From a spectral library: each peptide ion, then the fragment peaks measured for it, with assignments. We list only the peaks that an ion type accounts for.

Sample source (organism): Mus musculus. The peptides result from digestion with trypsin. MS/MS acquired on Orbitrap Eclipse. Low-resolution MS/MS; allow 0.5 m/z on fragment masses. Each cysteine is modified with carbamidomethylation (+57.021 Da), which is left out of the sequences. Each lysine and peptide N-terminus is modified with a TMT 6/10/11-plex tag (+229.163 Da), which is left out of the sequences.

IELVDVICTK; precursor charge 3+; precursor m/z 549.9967
[
• m/z 319.31, Int. 753 (y3^2+)
• m/z 343.25, Int. 821 (b1)
• m/z 376.30, Int. 2633 (y1)
• m/z 472.28, Int. 1668 (b2)
• m/z 532.22, Int. 754 (y7^2+)
• m/z 585.41, Int. 3029 (b3)
• m/z 619.35, Int. 512 (y3-H2O)
• m/z 637.30, Int. 5855 (y3)
• m/z 638.35, Int. 1584 (y3 13C)
• m/z 684.51, Int. 1231 (b4)
• m/z 685.46, Int. 311 (b4 13C)
• m/z 750.44, Int. 1414 (y4)
• m/z 751.52, Int. 359 (y4 13C)
• m/z 799.44, Int. 10000 (b5)
• m/z 800.54, Int. 4170 (b5 13C)
• m/z 898.50, Int. 3135 (b6)
• m/z 899.55, Int. 1521 (b6 13C)
• m/z 1011.60, Int. 433 (b7)
• m/z 1012.58, Int. 312 (b7 13C)
]
Certainty: confident